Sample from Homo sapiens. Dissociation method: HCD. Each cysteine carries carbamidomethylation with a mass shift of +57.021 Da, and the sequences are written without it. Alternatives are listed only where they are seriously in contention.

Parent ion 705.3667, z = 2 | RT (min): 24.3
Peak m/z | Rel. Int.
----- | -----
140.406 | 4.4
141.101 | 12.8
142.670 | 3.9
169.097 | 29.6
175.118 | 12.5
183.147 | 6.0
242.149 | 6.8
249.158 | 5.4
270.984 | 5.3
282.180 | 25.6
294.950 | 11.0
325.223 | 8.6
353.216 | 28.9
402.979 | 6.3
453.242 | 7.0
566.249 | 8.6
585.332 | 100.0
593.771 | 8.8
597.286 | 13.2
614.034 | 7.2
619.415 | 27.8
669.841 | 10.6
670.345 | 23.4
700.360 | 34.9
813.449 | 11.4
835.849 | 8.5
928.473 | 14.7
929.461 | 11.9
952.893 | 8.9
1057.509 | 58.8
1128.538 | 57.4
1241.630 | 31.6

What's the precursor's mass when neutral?
First m/z − 1.00728, then × 2: 1408.719 Da.

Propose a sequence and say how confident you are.
APLAEDIDPELAR
Conf.: almost certain, 99%

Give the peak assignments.
141.10 a(2), 169.10 b(2), 175.12 y(1), 282.18 b(3), 325.22 a(4), 353.22 b(4), 585.33 y(5), 597.29 b(6), 669.84 y(12)++, 700.36 y(6), 813.45 y(7), 928.47 y(8), 1057.51 y(9), 1128.54 y(10), 1241.63 y(11)

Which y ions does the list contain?
y1, y5, y6, y7, y8, y9, y10, y11 and y12.

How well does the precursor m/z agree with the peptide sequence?
The m/z calculates to 705.3672, so the error is -0.7 ppm.

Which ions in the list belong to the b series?
b2, b3, b4 and b6.

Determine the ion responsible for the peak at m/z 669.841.
m/z 669.841: y(12)++, the last 12 residues (PLAEDIDPELAR), charge 2+.